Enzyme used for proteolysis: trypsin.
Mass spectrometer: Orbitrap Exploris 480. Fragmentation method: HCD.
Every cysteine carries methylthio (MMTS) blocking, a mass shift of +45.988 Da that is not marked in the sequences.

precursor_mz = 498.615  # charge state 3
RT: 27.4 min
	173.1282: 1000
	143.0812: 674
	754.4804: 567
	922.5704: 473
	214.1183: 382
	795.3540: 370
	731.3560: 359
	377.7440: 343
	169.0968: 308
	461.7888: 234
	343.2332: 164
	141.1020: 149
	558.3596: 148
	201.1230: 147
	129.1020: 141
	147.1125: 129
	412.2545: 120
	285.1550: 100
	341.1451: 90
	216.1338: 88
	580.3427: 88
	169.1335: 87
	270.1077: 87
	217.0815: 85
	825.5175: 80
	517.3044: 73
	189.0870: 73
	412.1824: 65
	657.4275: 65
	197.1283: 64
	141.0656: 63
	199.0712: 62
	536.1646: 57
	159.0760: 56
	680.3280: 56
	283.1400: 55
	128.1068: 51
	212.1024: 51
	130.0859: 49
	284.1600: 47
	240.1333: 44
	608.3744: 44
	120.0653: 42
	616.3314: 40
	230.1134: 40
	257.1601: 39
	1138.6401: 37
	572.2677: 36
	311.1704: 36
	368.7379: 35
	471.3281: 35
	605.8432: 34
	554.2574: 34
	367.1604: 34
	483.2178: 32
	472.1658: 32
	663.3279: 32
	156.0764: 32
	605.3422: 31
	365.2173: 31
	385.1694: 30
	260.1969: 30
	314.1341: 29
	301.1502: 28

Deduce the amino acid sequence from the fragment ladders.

Since the precursor at m/z 498.615 has charge 3+, its neutral mass is 1492.823 Da.

y ladder, starting at 19.018 for water plus a proton, read from the C-terminus:
y1 147.1125: +128.0947 = K
y3 343.2332: +196.1207 = a gap consistent with P + V
y4 471.3281: +128.0949 = K
y5 558.3596: +87.0315 = S
y6 657.4275: +99.0679 = V
y7 754.4804: +97.0529 = P
y8 825.5175: +71.0371 = A
y9 922.5704: +97.0529 = P
y11 1138.6401: +216.0697 = a gap consistent with D + T, or E + S
Final y -> MH+: 355.19 = a gap, not read here

From the N-terminus, the b series, with one proton (1.007) as its origin:
b2 143.0812: +142.0739 = a gap consistent with A + A
b3 214.1183: +71.0371 = A
b4 285.1550: +71.0367 = A
b ion 572.2677: +287.1127 = a gap consistent with T + W

Given the precursor mass, the b ion at 285.1550 and the y ion at 1138.6401 break bonds that are 71.04 apart: A

The steps fix <142.0739>AAA<216.0697>PAPVSK<196.1207>K, where a mass stands for residues that they leave open.

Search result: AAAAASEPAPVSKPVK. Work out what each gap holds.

AA weighs 142.074, for the gap of 142.0739.
SE weighs 216.075, for the gap of 216.0697.
PV weighs 196.121, for the gap of 196.1207.
Whole peptide: calculated 1492.825 Da, measured 1492.823.

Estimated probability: 0.99
Peak assignments: 147.1125: y1 +K; 343.2332: y3 +PV; 471.3281: y4 +K; 558.3596: y5 +S; 657.4275: y6 +V; 754.4804: y7 +P; 377.7440: y7 2+; 825.5175: y8 +A; 922.5704: y9 +P; 461.7888: y9 2+; 1138.6401: y11 +SE; 605.3422: y12 2+ +A; 143.0812: b2 +AA; 214.1183: b3 +A; 285.1550: b4 +A; 572.2677: b7 +ASE; 129.1020: y1-H2O; 130.0859: y1-NH3; 368.7379: y7-H2O 2+; 517.3044: y10-H2O 2+; 554.2574: b7-H2O; 257.1601: a4; 141.0656: int AS-H2O; 141.1020: int PA-CO; 159.0760: int AS; 169.0968: int PA; 169.1335: int PV-CO; 189.0870: int SE-CO; 197.1283: int PV; 199.0712: int SE-H2O; 212.1024: int AAS-H2O; 216.1338: int SK; 217.0815: int SE; 230.1134: int AAS; 284.1600: int PVS; 301.1502: int AAAS; 314.1341: int SEP; 365.2173: int PAPV; 385.1694: int ASEP; 412.2545: int PVSK; 580.3427: int PAPVSK; 608.3744: int PVSKPV; 605.8432: y12 2+ M+1